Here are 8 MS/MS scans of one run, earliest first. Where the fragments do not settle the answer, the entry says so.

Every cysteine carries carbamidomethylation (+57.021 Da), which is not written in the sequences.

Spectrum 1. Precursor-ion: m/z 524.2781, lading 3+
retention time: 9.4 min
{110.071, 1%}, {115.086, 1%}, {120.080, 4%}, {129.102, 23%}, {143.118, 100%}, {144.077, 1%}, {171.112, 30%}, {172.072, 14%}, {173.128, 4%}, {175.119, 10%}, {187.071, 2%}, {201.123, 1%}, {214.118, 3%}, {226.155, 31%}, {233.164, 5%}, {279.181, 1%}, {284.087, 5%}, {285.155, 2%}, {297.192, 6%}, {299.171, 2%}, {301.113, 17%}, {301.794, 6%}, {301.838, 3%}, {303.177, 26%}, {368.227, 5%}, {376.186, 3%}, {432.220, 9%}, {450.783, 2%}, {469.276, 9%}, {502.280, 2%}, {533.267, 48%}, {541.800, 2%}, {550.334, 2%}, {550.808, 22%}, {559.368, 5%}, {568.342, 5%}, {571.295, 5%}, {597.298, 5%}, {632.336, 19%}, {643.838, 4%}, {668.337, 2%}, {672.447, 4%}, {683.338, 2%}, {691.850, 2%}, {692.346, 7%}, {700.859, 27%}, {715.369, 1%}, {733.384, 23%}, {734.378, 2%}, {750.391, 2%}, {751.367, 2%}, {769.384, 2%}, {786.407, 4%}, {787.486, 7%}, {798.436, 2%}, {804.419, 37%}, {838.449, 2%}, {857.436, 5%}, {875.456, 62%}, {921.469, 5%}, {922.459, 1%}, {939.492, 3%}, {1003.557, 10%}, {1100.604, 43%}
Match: no peptide assigned

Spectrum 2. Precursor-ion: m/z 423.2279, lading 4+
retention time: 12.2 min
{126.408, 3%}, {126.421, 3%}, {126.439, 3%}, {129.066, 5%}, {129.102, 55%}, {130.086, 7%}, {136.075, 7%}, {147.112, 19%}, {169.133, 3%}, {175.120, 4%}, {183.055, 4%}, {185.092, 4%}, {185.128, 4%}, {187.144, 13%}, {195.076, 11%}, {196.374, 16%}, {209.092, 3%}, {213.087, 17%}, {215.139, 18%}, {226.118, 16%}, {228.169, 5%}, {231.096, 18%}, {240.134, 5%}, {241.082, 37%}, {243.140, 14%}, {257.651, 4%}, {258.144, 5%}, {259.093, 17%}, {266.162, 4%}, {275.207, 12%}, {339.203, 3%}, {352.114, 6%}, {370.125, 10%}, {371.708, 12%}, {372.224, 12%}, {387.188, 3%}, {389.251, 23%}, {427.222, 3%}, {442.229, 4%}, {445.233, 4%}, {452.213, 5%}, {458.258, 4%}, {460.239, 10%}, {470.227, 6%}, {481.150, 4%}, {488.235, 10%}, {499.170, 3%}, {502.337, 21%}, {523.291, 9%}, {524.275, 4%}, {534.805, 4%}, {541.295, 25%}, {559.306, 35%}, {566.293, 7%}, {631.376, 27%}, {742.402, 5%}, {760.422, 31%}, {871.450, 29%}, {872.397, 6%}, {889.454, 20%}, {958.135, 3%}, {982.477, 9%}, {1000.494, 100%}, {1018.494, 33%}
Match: none found

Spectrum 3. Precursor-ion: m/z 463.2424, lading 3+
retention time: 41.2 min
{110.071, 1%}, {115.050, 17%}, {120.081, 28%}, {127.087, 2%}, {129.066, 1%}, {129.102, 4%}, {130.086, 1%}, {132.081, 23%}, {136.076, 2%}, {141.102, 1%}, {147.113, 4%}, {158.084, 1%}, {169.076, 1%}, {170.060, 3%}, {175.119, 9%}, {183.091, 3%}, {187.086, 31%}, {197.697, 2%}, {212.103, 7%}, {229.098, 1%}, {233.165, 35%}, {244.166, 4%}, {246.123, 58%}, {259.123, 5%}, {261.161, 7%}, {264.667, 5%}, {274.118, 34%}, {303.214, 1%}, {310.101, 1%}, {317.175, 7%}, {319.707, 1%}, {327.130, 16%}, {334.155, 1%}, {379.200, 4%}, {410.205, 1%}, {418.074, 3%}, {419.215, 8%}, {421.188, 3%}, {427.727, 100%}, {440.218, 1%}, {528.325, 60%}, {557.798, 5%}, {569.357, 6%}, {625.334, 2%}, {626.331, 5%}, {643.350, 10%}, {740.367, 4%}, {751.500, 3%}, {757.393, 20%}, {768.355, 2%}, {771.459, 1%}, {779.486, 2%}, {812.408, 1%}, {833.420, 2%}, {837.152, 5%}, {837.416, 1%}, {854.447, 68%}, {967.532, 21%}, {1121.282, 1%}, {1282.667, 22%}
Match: unassigned

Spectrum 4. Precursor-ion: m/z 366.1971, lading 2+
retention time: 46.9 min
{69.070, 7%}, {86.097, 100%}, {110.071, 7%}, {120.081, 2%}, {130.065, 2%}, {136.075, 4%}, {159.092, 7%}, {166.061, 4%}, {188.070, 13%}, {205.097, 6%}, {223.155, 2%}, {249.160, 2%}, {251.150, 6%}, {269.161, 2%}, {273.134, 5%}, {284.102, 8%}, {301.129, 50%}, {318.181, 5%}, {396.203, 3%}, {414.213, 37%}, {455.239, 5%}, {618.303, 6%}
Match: no confident match

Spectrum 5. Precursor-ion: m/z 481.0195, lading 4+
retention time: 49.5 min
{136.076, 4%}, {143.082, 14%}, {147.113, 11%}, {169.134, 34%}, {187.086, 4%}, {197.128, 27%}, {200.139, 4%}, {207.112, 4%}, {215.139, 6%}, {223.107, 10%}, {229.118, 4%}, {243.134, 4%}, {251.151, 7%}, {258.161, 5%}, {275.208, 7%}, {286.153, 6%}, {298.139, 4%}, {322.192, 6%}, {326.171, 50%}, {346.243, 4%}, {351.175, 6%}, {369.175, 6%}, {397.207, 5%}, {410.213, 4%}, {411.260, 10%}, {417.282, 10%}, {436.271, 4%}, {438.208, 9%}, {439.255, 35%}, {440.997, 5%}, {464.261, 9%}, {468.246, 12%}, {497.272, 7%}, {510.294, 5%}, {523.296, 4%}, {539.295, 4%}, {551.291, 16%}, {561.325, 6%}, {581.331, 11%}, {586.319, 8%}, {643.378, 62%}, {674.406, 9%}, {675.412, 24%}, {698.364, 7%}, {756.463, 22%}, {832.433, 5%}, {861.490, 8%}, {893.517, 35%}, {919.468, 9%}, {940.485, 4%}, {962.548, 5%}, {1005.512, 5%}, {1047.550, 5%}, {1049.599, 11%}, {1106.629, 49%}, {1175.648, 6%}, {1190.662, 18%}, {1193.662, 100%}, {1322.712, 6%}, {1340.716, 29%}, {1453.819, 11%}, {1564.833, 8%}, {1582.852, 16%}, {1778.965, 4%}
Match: unknown

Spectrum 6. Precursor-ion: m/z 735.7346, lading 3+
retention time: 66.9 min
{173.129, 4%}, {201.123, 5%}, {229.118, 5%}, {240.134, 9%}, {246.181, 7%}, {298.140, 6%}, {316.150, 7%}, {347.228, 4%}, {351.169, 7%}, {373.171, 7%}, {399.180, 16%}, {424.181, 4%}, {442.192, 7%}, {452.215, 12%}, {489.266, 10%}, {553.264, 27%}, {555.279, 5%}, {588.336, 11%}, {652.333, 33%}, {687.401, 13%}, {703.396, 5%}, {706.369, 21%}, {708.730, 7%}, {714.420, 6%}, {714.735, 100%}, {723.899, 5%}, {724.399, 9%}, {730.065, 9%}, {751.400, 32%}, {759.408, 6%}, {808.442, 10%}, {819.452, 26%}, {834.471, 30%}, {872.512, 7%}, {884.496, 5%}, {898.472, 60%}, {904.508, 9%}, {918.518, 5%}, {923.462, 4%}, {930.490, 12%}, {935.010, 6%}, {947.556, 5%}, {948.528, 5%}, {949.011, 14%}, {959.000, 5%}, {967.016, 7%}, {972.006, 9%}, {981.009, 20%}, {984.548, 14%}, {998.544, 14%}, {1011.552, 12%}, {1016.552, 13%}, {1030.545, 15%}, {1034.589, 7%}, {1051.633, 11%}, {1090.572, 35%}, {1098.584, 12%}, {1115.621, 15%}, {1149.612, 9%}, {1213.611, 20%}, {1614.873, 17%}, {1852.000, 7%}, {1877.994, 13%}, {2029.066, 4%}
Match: none found
Several fragments fit a peptide of similar m/z: GSIDSLFVVTTM[+15.9949]GK, charge 2, m/z 735.88; its peaks: 351.169 [y3]; 373.171 [b4]; 452.215 [y4]; 553.264 [y5]; 652.333 [y6]; 751.400 [y7]; 898.472 [y8]; 1011.552 [y9]; 1098.584 [y10]; 1213.611 [y11]

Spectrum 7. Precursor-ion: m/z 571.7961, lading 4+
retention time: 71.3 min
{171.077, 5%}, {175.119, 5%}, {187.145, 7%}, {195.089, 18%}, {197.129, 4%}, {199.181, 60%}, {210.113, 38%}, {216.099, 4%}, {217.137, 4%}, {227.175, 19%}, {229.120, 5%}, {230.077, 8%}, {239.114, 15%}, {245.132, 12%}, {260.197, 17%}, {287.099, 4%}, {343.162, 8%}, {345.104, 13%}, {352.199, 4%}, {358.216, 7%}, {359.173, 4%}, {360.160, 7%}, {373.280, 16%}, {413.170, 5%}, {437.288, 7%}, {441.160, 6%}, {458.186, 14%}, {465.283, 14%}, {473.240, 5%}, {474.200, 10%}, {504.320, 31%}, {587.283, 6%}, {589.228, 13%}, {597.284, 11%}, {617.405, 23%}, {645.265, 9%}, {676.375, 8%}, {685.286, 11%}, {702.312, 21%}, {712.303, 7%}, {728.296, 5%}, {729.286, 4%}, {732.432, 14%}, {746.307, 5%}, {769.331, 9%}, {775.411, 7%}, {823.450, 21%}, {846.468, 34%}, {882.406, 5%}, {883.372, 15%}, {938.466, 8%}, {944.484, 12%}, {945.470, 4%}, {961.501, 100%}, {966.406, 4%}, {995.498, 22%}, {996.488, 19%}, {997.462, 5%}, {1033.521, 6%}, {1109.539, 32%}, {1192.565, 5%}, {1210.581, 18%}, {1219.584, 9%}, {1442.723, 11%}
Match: unidentified

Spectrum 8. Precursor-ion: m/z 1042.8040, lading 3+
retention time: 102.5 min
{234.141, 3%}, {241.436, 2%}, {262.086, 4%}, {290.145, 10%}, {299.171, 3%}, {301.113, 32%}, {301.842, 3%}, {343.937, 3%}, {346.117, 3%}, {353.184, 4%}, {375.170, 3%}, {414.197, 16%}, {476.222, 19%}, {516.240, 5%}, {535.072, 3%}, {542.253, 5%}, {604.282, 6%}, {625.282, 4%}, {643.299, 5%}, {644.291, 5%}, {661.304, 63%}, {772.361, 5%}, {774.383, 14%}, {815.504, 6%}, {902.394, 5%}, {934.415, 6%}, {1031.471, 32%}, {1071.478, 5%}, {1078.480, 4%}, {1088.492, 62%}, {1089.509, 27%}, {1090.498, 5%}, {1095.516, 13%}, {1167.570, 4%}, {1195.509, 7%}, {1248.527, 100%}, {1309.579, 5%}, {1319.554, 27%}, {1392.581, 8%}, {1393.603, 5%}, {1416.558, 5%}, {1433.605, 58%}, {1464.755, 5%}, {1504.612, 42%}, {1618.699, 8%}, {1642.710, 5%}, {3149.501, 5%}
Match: not identified

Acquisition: Source species: Sordaria macrospora. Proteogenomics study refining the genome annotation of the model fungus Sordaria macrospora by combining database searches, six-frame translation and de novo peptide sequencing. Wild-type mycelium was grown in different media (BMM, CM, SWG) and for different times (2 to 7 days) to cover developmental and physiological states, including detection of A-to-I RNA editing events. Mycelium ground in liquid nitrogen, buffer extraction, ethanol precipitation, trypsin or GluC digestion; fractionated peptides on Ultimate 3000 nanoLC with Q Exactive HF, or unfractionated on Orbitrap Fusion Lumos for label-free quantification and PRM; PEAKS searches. The sample: strain: R19027 (wild type); genotype: wild type; genome: PRJNA391581; material: mycelium; time: 7 days; medium: BMM liquid medium; method: trypsin digestion, pH 8. Proteolysis was carried out with trypsin.